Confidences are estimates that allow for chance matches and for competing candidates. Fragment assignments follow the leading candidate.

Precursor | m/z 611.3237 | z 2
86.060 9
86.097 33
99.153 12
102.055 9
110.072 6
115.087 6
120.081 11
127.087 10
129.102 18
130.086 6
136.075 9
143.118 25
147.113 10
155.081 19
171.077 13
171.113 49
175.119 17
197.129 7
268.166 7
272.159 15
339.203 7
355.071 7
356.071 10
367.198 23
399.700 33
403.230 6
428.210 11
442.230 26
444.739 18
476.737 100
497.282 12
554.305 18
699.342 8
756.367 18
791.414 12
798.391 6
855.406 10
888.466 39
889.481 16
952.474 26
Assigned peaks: y1 +R at 175.12 | y5 at 497.28 | y6 +G at 554.31 | y8 +PM[+15.9949] at 798.39 | y8++ at 399.70 | y9 +G at 855.41 | y9++ at 428.21 | y10 +P at 952.47 | y10++ at 476.74 | b2 +VA at 171.11 | y9-CH4SO at 791.41 | y10-CH4SO at 888.47 | y10-CH4SO++ at 444.74 | a2 at 143.12 | internal PG-CO at 127.09 | internal PG at 155.08 | internal VP at 197.13 | internal AVP at 268.17
Candidates, best first:
1) VAVPGPM[+15.9949]GPAGPR, probability 75%
2) VAVPGP[+15.9949]MGPAGPR, probability 20%
The fragments leave the site open.

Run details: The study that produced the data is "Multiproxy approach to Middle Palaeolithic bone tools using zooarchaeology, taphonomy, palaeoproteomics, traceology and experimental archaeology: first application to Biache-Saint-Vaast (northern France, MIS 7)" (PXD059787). Proteins were digested with trypsin. Frag. method: HCD.